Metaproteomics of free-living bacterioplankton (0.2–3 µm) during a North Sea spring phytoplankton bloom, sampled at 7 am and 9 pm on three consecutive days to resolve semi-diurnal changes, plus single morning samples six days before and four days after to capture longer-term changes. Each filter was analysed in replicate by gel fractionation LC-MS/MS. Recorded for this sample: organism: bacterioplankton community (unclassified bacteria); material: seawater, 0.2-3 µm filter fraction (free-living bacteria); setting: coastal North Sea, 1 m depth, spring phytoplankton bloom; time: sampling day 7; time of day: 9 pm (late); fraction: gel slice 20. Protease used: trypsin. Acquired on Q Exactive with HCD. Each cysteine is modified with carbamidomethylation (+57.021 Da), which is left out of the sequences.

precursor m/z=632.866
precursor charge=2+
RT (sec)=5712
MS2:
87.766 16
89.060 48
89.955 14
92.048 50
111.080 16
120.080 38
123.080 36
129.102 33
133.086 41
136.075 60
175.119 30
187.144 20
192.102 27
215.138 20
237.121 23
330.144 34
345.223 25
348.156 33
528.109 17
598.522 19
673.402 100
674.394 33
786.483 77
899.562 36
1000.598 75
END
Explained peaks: 175.12 y1, 345.22 y3, 673.40 y6, 786.48 y7, 899.56 y8, 1000.60 y9, 348.16 b3-H2O, 237.12 a2, 187.14 int(TL-CO), 215.14 int(TL), 136.08 Imm-Y
ID: YTTLISQLGLR
Est. probability: 99%
Elemental formula: C57H97N15O17; Bond coverage: 6 of 10; Residues whose order the peaks leave open: Y1-T2, S6-L8, G9-L10